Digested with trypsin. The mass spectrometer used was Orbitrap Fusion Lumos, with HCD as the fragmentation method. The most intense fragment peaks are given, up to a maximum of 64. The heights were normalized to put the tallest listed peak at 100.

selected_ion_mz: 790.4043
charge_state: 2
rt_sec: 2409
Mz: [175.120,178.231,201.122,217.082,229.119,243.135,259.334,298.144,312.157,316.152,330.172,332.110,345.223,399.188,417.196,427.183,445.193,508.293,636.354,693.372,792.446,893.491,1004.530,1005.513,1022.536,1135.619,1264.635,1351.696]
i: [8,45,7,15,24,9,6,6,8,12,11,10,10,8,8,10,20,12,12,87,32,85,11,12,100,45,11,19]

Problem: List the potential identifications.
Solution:
1) LDSELETVGQYGLR, 0.99

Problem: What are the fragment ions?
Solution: 1022.536 -> y9 | 693.372 -> y6 | 893.491 -> y8 | 1135.619 -> y10 | 792.446 -> y7 | 229.119 -> b2 | 445.193 -> b4 | 1351.696 -> y12 | 217.082 -> int. SE | 1005.513 -> y9-NH3 | 508.293 -> y4 | 316.152 -> b3 | 636.354 -> y5 | 1004.530 -> y9-H2O | 332.110 -> int. DSE | 427.183 -> b4-H2O | 345.223 -> y3 | 243.135 -> int. EL | 175.120 -> y1 | 201.122 -> a2 | 298.144 -> b3-H2O

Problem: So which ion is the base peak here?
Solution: That peak, m/z 1022.536, is y9: the last 9 residues (ETVGQYGLR), charge 1+.

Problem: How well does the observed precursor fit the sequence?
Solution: The m/z calculates to 790.4018, so the error is +3.2 ppm.

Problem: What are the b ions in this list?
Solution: b2, b3 and b4.